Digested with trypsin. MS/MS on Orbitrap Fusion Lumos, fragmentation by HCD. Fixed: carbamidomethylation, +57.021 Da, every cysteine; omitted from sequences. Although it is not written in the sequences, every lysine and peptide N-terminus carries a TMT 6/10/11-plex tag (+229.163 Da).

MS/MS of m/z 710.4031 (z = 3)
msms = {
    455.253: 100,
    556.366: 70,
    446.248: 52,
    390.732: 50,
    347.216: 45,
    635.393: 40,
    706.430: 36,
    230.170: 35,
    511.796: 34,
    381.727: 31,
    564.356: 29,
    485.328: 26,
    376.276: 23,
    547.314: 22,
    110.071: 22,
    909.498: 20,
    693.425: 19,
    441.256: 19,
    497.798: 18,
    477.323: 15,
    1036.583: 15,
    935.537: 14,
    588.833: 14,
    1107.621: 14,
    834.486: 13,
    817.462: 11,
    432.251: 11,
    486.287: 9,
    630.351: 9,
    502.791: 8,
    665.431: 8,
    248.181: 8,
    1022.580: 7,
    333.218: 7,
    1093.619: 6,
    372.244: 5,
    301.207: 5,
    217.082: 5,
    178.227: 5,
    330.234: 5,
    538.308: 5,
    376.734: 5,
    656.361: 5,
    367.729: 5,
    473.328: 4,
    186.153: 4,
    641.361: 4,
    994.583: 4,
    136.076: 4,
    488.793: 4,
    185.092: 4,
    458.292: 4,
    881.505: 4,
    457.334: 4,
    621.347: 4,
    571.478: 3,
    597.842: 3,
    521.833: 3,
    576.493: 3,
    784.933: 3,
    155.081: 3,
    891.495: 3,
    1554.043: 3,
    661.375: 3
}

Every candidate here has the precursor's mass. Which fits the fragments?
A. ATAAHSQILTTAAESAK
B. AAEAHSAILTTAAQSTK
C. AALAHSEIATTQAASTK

C
Matching b and y ions: 2 for A, 11 for B and 23 for C.

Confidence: near certain
Fragment matches:
- b7++, 455.253
- b4, 556.366
- b7-H2O++, 446.248
- b6++, 390.732
- b5++, 347.216
- y4, 635.393
- y5, 706.430
- intact tag, 230.170
- b8++, 511.796
- b6-H2O++, 381.727
- y3, 564.356
- b3, 485.328
- y1, 376.276
- b9++, 547.314
- Imm-H, 110.071
- b7, 909.498
- b5, 693.425
- y2, 477.323
- y8, 1036.583
- y7, 935.537
- b10-H2O++, 588.833
- y9, 1107.621
- y6, 834.486
- y6-NH3, 817.462
- b8-H2O++, 502.791
- a5, 665.431
- b8, 1022.580
- b9, 1093.619
- b2, 372.244
- b1, 301.207
- internal SE, 217.082
- b9-H2O++, 538.308
- a8, 994.583
- a7, 881.505
- a3, 457.334
- b10++, 597.842
- b7-H2O, 891.495